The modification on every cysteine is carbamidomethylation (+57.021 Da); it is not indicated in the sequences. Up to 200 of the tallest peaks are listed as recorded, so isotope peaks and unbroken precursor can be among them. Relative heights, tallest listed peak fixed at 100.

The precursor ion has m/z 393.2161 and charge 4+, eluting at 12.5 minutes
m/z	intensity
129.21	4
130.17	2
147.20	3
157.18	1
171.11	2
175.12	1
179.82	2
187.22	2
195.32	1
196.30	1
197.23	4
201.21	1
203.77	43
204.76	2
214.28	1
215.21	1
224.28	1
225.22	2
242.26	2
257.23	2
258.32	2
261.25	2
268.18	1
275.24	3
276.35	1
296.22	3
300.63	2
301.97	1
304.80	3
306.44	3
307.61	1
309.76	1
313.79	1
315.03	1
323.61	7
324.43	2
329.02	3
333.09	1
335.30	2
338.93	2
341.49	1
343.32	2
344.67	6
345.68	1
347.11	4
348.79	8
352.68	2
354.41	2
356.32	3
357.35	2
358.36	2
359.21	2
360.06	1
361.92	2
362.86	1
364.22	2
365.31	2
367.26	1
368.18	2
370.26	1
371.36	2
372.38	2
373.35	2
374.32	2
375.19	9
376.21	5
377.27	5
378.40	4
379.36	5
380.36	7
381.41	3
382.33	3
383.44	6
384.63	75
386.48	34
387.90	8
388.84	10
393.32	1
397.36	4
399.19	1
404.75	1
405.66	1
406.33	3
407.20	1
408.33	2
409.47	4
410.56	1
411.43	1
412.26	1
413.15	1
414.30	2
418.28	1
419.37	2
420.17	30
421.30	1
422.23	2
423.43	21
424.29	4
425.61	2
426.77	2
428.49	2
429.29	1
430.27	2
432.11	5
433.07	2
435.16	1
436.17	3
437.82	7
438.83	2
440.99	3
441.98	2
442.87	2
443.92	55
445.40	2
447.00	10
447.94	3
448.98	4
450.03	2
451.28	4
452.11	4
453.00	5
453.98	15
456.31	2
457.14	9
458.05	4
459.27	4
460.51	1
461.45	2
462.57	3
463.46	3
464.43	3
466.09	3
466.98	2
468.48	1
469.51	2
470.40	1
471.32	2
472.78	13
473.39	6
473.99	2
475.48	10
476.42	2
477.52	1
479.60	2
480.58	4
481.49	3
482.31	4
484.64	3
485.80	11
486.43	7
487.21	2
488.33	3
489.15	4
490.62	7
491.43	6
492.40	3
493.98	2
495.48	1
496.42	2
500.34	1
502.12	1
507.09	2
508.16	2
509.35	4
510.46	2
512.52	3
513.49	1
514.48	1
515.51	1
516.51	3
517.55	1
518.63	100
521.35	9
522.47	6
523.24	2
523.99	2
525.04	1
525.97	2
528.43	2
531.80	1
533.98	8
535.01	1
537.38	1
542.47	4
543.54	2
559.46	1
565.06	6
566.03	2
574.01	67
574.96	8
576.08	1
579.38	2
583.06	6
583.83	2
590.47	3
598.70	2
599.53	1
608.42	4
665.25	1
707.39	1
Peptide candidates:
1. QIATLHAQVSDMKK [0.99]
Modified residues: none | Molecular formula: C67H116N20O21S | Precursor mass error: +0.5 ppm | Backbone bonds with an ion: 8 of 13 | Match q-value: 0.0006 | Protein's organism: Equus caballus | Neutral mass: 1568.835 Da | Order not shown by the fragments: Q1-I2, L5-H6, A7-S10
Fragment assignments:
* 574.01 = b11-H2O++
* 443.92 = y12+++
* 203.77 = y3++
* 386.48 = y10+++
* 420.17 = y11+++
* 423.43 = b8-H2O++
* 453.98 = y8++
* 472.78 = b9-H2O++
* 388.84 = precursor-H2O++++
* 475.48 = b13+++ or y13-H2O+++
* 521.35 = y4
* 275.24 = y2
* 406.33 = y3
* 147.20 = y1

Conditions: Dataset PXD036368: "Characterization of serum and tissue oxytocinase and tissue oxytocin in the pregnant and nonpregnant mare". The sample comes from Equus caballus. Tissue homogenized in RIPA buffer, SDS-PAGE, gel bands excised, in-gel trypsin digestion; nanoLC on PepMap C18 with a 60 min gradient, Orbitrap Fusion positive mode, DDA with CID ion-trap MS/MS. For digestion, trypsin was used. Mass spectrometer used: Orbitrap Fusion. Fragment m/z values are accurate only to about 0.5.